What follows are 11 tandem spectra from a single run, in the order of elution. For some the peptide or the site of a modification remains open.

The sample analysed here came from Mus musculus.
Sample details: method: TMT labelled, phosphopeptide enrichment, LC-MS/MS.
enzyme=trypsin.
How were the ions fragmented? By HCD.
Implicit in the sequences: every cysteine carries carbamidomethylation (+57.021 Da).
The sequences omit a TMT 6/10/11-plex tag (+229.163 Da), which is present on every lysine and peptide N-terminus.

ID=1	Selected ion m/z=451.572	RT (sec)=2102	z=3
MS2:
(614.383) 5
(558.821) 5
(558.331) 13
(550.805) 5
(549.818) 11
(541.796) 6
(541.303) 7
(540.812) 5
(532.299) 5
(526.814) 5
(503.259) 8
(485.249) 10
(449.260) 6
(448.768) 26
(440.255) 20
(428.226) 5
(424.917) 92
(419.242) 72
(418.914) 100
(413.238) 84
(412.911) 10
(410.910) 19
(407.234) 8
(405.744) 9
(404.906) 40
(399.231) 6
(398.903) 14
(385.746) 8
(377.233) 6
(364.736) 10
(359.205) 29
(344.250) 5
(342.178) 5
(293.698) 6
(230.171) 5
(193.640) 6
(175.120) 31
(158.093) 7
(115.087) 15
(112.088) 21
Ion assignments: 112.088 Imm-R-NH3; 158.093 y1-NH3; 175.120 y1; 193.640 b1²⁺; 230.171 whole tag; 342.178 y3-NH3; 359.205 y3; 377.233 b4-NH3²⁺; 385.746 b4²⁺; 405.744 b5-NH3²⁺; 418.914 prec-H3PO4³⁺; 428.226 y4-H3PO4; 448.768 b6-H3PO4²⁺; 485.249 y5-H3PO4; 540.812 b8-H3PO4²⁺; 614.383 b3
Interpretation: RVERGS(ph)PSR (confidence 0.99)
Mods: phosphorylation on S6
Calculated monoisotopic mass: 1351.6925 Da
Protein's organism: Mus musculus

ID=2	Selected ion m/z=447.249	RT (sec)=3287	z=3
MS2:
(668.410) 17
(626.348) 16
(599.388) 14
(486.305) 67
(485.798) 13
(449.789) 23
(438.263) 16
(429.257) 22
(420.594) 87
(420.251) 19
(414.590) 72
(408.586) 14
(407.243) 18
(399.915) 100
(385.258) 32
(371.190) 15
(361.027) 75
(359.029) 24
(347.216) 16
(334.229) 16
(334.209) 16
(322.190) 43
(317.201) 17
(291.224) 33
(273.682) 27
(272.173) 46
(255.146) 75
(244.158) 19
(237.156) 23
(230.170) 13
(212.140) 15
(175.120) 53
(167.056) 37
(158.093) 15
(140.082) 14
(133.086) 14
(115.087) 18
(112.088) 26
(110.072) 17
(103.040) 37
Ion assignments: 112.088 Imm-R-NH3; 158.093 y1-NH3; 175.120 y1; 230.170 whole tag; 237.156 b2²⁺; 255.146 y2-NH3; 272.173 y2; 317.201 b1; 322.190 b4-H3PO4²⁺; 385.258 y3; 414.590 prec-H3PO4³⁺; 429.257 b6-H3PO4²⁺; 485.798 b7-H3PO4²⁺; 486.305 y4; 599.388 y5; 668.410 y6-H3PO4
Interpretation: SRTS(ph)LTLPR (confidence 0.85); else SRT(ph)SLTLPR (confidence 0.10)
Mods: phosphorylation on S4
Calculated monoisotopic mass: 1338.7224 Da
Protein's organism: Mus musculus

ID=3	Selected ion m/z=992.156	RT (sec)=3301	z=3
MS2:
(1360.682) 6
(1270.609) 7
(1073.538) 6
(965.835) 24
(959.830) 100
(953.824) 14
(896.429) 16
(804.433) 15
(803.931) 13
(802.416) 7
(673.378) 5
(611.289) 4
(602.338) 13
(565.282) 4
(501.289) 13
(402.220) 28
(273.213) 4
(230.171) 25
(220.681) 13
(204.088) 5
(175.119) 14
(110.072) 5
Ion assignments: 110.072 Imm-H; 175.119 y1; 230.171 whole tag; 402.220 b2; 501.289 b3; 565.282 y5-NH3; 602.338 b4; 673.378 b5; 802.416 b6; 803.931 y13²⁺; 804.433 y13²⁺ iso1; 896.429 y8; 1073.538 b9; 1270.609 b12-H3PO4
Interpretation: GDVTAEEAAGAS(ph)PAKANGQENGHVR (confidence 0.90)
Mods: phosphorylation on S12
Calculated monoisotopic mass: 2973.4347 Da
Protein's organism: Mus musculus

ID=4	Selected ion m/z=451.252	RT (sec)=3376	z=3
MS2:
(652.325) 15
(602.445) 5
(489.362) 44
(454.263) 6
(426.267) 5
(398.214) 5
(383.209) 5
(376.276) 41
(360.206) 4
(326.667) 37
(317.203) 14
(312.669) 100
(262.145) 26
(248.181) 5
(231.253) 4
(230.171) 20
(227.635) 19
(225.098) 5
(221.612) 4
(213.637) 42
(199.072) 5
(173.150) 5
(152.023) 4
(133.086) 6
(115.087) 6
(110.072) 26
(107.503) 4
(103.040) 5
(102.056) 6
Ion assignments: 102.056 Imm-E; 110.072 Imm-H; 227.635 b2²⁺; 230.171 whole tag; 262.145 b3-H3PO4²⁺; 317.203 b1; 326.667 b4-H3PO4²⁺; 376.276 y1; 383.209 b5-H3PO4²⁺; 426.267 a2; 454.263 b2; 489.362 y2; 602.445 y3; 652.325 b4-H3PO4
Interpretation: SHS(ph)ELLK (confidence 0.99)
Mods: phosphorylation on S3
Calculated monoisotopic mass: 1350.7314 Da
Protein's organism: Mus musculus

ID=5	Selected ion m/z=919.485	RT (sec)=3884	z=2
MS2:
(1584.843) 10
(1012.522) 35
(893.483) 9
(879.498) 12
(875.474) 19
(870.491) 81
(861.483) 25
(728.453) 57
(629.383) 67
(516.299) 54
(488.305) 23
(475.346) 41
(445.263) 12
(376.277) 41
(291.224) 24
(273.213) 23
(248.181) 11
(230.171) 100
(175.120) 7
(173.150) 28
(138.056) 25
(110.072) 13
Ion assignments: 110.072 Imm-H; 230.171 whole tag; 376.277 y1; 445.263 b2; 475.346 y2; 488.305 a3; 516.299 b3; 629.383 b4; 728.453 b5; 870.491 prec-H3PO4²⁺; 875.474 y6-H3PO4; 1012.522 y7-H3PO4
Interpretation: TNALVHS(ph)ESDVK (confidence 0.55); else TNALVHSES(ph)DVK (confidence 0.40)
Protein's organism: Mus musculus

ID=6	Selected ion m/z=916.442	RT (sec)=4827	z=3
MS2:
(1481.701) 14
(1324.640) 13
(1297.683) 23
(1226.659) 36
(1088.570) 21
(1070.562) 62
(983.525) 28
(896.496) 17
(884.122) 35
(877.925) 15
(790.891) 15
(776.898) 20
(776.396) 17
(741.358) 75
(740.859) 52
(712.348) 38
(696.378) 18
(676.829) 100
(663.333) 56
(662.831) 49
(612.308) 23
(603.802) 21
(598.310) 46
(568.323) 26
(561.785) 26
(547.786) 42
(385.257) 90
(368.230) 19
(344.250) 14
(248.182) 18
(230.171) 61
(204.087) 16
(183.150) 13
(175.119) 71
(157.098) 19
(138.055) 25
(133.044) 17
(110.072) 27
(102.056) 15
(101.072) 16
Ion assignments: 101.072 Imm-Q; 102.056 Imm-E; 133.044 Imm-C(cam); 157.098 int GV; 175.119 y1; 230.171 whole tag; 368.230 y3-NH3; 385.257 y3; 561.785 b8²⁺; 568.323 y5-H3PO4; 612.308 b9²⁺; 676.829 b10²⁺; 696.378 y6-H3PO4; 712.348 b11²⁺; 740.859 b12²⁺; 741.358 b12²⁺ iso1; 896.496 y8-H3PO4; 983.525 y9-H3PO4; 1070.562 y10-H3PO4; 1226.659 y12-H3PO4; 1297.683 y13-H3PO4; 1324.640 y12
Interpretation: RFPSTGSCTEAGVSSSLQNS(ph)PIR (confidence 0.99)
Mods: phosphorylation on S20
Calculated monoisotopic mass: 2746.2948 Da
Protein's organism: Mus musculus

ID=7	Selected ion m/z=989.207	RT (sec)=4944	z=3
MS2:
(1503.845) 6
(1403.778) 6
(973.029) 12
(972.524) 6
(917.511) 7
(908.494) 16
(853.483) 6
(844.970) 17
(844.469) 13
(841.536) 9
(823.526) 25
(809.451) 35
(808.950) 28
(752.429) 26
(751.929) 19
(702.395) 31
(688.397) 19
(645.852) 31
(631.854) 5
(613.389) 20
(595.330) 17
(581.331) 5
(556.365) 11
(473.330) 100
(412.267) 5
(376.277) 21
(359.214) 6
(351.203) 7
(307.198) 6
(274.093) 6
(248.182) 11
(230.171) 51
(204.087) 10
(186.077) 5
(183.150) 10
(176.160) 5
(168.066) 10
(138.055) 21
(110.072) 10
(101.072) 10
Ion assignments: 101.072 Imm-Q; 230.171 whole tag; 307.198 y4-H3PO4²⁺; 359.214 b1; 376.277 y1; 412.267 y6-H3PO4²⁺; 473.330 y2; 556.365 y3-H3PO4; 595.330 b6²⁺; 613.389 y4-H3PO4; 645.852 b7²⁺; 702.395 b8²⁺; 751.929 b9²⁺; 752.429 b9²⁺ iso1; 808.950 b10²⁺; 809.451 b10²⁺ iso1; 823.526 y6-H3PO4; 844.469 b11²⁺; 844.970 b11²⁺ iso1; 908.494 b12²⁺; 972.524 b13²⁺; 973.029 b13²⁺ iso1; 1403.778 b8
Interpretation: EEQKSETLVNAQQTPLGT(ph)PK (confidence 0.99)
Mods: phosphorylation on T18
Calculated monoisotopic mass: 2964.5778 Da
Protein's organism: Mus musculus

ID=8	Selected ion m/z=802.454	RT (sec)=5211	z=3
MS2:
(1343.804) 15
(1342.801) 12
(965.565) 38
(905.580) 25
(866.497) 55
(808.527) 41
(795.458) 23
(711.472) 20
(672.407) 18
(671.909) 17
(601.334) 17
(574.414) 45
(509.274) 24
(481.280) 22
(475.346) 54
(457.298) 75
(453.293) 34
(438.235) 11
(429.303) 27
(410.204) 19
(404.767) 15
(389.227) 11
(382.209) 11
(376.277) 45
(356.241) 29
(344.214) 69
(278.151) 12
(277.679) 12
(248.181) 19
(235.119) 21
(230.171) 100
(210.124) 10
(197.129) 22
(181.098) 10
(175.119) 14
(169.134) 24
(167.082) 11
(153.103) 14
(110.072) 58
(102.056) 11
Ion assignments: 110.072 Imm-H; 169.134 int VP-CO; 197.129 int VP; 230.171 whole tag; 235.119 int PH; 344.214 b1; 356.241 y4²⁺; 376.277 y1; 404.767 y5²⁺; 410.204 int PPSGA; 429.303 a2; 453.293 y6²⁺; 457.298 b2; 475.346 y2; 509.274 int PPSGAV; 574.414 y3; 671.909 y11-H3PO4²⁺; 672.407 y11-H3PO4²⁺ iso1; 711.472 y4; 795.458 b6; 808.527 y5; 866.497 b7; 905.580 y6; 965.565 b8; 1342.801 y11-H3PO4; 1343.804 y11-H3PO4 iso1
Interpretation: NLPPSGAVPVTGT(ph)PPHVVK (confidence 0.85); else NLPPSGAVPVT(ph)GTPPHVVK (confidence 0.15)
Mods: phosphorylation on T13
Calculated monoisotopic mass: 2404.3285 Da
Protein's organism: Mus musculus

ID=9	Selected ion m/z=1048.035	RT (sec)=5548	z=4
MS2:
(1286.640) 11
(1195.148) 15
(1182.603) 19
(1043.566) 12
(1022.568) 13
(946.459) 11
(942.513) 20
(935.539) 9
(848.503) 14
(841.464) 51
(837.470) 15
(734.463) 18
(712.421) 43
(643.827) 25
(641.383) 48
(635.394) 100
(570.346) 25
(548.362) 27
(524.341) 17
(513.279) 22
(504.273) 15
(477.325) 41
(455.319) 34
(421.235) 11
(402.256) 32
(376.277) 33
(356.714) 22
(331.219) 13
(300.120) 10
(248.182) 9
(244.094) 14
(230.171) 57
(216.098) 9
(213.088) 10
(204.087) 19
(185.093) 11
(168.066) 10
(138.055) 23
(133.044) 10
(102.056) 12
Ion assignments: 102.056 Imm-E; 133.044 Imm-C(cam); 216.098 int TN; 230.171 whole tag; 244.094 int NE; 331.219 b1; 376.277 y1; 402.256 b2; 455.319 int PK; 477.325 y2; 548.362 y3; 570.346 b4; 635.394 y4; 641.383 b5; 712.421 b6; 734.463 y5; 841.464 b7; 848.503 y6; 935.539 y7; 942.513 b8; 1022.568 y8; 1043.566 b9; 1182.603 y9; 1195.148 y19-H3PO4²⁺; 1286.640 b11
Interpretation: TAPAAAETTNESETVPKS(ph)PTDLTGVCSSNVSATK (confidence 0.70); else TAPAAAETTNESETVPKSPTDLT(ph)GVCSSNVSATK (confidence 0.10); else TAPAAAETTNESETVPKSPT(ph)DLTGVCSSNVSATK (confidence 0.10)
Protein's organism: Mus musculus

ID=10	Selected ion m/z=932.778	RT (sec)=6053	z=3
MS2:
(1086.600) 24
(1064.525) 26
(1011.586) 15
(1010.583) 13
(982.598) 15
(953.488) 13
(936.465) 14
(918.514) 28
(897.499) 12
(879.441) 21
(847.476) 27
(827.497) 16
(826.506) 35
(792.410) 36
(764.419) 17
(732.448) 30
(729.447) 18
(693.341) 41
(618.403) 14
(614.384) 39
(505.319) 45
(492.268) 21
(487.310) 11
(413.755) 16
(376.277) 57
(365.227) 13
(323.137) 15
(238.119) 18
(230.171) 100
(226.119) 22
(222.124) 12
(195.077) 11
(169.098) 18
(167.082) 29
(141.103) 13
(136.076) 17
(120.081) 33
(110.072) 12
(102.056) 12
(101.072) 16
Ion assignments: 101.072 Imm-Q; 102.056 Imm-E; 120.081 Imm-F; 141.103 int PA-CO; 169.098 int PA; 230.171 whole tag; 376.277 y1; 487.310 y2-H2O; 492.268 b2; 505.319 y2; 618.403 y3; 693.341 b4; 732.448 y4; 764.419 a5; 792.410 b5; 847.476 y5; 879.441 b6; 918.514 y6; 936.465 b7; 1064.525 b8; 1086.600 y8
Interpretation: FDSNVSGQSSFGTS(ph)PAADNIEK (confidence 0.55); else FDSNVSGQSS(ph)FGTSPAADNIEK (confidence 0.20); else FDSNVSGQS(ph)SFGTSPAADNIEK (confidence 0.15); else FDSNVSGQSSFGT(ph)SPAADNIEK (confidence 0.10)
Protein's organism: Mus musculus

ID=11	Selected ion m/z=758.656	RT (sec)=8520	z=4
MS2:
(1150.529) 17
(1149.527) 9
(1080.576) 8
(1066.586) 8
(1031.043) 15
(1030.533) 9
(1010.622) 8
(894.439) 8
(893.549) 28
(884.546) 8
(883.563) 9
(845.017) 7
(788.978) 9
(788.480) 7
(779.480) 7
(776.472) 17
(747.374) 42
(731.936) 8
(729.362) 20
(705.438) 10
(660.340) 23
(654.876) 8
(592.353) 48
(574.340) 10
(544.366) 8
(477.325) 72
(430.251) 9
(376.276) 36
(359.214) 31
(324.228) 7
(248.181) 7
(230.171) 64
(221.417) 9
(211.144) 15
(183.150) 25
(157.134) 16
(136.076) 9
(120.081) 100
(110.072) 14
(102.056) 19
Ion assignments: 102.056 Imm-E; 120.081 Imm-F; 136.076 Imm-Y; 183.150 int PI-CO; 211.144 int PI; 230.171 whole tag; 324.228 int PIL; 359.214 b1; 376.276 y1; 430.251 b2; 477.325 y2; 574.340 y3-H2O; 592.353 y3; 660.340 b4; 705.438 y4; 729.362 b5-H2O; 747.374 b5; 776.472 y5; 894.439 b6; 1149.527 b9-H3PO4
Interpretation: EATESFAS(ph)DPILYRPVAVALDTK (confidence 0.70); else EATESFASDPILY(ph)RPVAVALDTK (confidence 0.25)
Protein's organism: Mus musculus